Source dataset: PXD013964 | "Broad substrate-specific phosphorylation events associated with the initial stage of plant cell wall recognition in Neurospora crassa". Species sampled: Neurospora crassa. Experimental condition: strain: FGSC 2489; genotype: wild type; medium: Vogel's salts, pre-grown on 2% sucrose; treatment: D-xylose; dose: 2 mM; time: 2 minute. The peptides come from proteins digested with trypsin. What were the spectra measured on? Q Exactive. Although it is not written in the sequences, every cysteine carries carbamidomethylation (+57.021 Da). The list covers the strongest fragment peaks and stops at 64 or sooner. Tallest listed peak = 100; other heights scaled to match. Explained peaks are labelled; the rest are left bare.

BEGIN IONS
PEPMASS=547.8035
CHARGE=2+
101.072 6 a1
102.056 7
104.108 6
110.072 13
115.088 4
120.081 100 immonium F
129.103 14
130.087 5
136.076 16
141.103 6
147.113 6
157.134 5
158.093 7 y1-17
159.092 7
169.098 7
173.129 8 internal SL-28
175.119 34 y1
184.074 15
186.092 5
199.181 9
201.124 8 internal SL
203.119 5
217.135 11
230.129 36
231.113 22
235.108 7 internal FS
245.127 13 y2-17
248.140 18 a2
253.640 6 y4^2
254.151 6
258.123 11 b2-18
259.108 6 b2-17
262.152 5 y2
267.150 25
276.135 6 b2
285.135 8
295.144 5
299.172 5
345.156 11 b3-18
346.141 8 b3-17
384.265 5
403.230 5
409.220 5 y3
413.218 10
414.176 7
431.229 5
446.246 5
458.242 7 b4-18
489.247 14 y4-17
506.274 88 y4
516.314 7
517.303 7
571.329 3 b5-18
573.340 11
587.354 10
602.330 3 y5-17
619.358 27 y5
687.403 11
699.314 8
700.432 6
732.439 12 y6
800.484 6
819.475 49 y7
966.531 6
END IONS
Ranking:
#1 QFSLLPFSR [high, 99%]
Elemental formula: C52H79N13O13 | Monoisotopic mass: 1093.5920 Da | Precursor mass error: +0.4 ppm | Bonds covered: 7 of 8 | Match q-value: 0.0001 | Source protein: Phosphopantothenate-cysteine ligase (NCU09090, V5IRB7) | Protein positions: 102-110 | Taxon: Neurospora crassa | Neutral mass: 1093.592 Da | Stretches of unproven order: Q1-F2